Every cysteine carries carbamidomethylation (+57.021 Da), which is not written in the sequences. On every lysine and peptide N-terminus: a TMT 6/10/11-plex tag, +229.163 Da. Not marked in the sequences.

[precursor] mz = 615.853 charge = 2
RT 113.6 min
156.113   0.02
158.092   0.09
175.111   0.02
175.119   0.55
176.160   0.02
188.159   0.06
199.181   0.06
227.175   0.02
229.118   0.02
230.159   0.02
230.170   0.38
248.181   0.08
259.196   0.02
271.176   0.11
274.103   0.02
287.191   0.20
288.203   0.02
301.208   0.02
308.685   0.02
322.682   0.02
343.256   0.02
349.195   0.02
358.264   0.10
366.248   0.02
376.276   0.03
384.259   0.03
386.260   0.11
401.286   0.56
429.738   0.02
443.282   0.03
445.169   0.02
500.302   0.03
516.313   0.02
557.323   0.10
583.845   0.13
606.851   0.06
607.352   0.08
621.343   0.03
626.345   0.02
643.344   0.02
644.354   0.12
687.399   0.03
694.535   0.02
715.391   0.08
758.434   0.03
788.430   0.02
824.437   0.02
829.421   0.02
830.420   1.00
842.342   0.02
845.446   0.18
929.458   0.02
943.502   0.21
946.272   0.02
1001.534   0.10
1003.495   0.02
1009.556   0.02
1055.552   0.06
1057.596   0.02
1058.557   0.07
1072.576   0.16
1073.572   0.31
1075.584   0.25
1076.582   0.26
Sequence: GVGGGSADLIR (99%)
Formula: C49[13C]4H92N15[15N]O17 | Monoisotopic mass: 1229.6931 Da | Bond coverage: 10 of 10 | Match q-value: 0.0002 | Precursor neutral mass: 1229.691 Da | Order not shown by the fragments: none
Peak annotations:
y1-NH3 158.092
y1 175.119
internal-LI-CO 199.181
internal-LI 227.175
internal-DL 229.118
whole tag 230.170
a1 259.196
y2-NH3 271.176
internal-SAD 274.103
b1 287.191
y2 288.203
a2 358.264
y3-NH3 384.259
b2 386.260
y3 401.286
b3 443.282
b4 500.302
y4 516.313
b5 557.323
p-H2O^2 606.851
p-H2O^2 13C 607.352
b6-H2O 626.345
b6 644.354
a7 687.399
b7 715.391
y8 788.430
b8 830.420
y9 845.446
b9 943.502

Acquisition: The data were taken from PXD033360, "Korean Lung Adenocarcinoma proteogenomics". Sampled organism(s): Homo sapiens. Sample details: material: lung tissue; clinical group: never-smoker lung adenocarcinoma without EGFR or ALK alteration; extract: tryptic peptides, high-pH reversed-phase fraction, global proteome; fraction: 9. enzyme=trypsin. Measured on Q Exactive (HCD).